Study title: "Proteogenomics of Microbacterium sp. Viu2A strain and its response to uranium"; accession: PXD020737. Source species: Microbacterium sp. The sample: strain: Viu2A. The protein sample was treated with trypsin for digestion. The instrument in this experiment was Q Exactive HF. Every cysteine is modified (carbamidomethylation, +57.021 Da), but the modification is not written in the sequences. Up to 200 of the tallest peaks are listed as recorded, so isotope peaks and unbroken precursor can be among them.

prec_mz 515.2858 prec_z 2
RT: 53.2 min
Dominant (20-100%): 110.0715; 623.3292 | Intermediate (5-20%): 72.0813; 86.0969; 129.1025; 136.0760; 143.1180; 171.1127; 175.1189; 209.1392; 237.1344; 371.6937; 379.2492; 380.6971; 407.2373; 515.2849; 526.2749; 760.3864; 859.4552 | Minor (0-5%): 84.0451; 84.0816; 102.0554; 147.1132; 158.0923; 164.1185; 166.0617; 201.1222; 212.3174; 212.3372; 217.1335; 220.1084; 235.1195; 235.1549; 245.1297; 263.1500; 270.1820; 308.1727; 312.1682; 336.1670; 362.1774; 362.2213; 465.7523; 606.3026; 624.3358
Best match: VAVHPFFGR
Confidence: 0.99
PTMs: none; Precursor mass error: +1.4 ppm; Bond coverage: 6 of 8; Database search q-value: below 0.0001; Protein: Elongation factor G (fusA, A0A4Y4B0X9); Position in protein: 324-332; Stretches of unproven order: F6-G8
Assigned peaks:
m/z 72.0813: imm. V
m/z 110.0715: imm. H
m/z 143.1180: a2
m/z 158.0923: y1-NH3
m/z 171.1127: b2
m/z 175.1189: y1
m/z 209.1392: VH-CO internal
m/z 217.1335: PF-CO internal
m/z 235.1195: HP internal
m/z 237.1344: VH internal
m/z 245.1297: PF internal
m/z 270.1820: b3
m/z 308.1727: AVH internal
m/z 312.1682: y5++
m/z 362.1774: y3-NH3
m/z 380.6971: y6++
m/z 407.2373: b4
m/z 465.7523: y8++
m/z 515.2849: precursor++
m/z 526.2749: y4
m/z 606.3026: y5-NH3
m/z 623.3292: y5
m/z 624.3358: y5 M+1
m/z 760.3864: y6
m/z 859.4552: y7